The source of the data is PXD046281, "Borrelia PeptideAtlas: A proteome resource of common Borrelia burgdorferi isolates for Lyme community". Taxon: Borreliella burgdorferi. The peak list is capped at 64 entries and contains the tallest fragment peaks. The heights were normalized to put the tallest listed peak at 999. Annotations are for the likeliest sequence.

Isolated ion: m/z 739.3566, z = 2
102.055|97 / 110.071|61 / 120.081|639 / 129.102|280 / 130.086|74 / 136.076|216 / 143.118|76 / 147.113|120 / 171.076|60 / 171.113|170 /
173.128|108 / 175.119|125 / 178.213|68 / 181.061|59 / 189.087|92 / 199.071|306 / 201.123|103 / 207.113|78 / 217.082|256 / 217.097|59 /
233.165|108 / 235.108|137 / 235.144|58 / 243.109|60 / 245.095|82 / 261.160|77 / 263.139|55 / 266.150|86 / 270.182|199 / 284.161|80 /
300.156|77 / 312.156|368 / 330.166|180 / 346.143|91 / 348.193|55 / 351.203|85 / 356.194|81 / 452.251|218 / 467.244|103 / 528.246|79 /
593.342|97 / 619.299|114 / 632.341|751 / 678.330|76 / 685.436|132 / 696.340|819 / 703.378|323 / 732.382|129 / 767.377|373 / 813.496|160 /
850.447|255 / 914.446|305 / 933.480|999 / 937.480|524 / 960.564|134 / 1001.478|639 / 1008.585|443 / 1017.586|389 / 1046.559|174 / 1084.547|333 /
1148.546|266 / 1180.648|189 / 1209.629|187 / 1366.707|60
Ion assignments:
- a1, 102.055
- imm. F, 120.081
- y1-H2O, 129.102
- y1-NH3, 130.086
- y1, 147.113
- a2, 189.087
- b2-H2O, 199.071
- b2, 217.082
- b3-H2O, 312.156
- b3, 330.166
- PM(ox)T internal, 346.143
- SLF internal, 348.193
- y3, 351.203
- y4, 452.251
- y6-CH4SO, 632.341
- y6-H2O, 678.330
- y6, 696.340
- y7-CH4SO, 703.378
- y7, 767.377
- y8-CH4SO, 850.447
- y8, 914.446
- y9-CH4SO, 937.480
- y9, 1001.478
- y10-CH4SO, 1084.547
- y10, 1148.546
Best hit: ESLFSFAPM(ox)TGFK
How sure: 0.99
Chemical formula: C69H100N14O20S; Calculated mass: 1476.6959 Da; Error: +1.9 ppm; Matched intensity: 57%; Bond coverage: 9 of 12; Neutral mass: 1476.699 Da; Order not shown by the fragments: E1-S2, P8-M9, G11-F12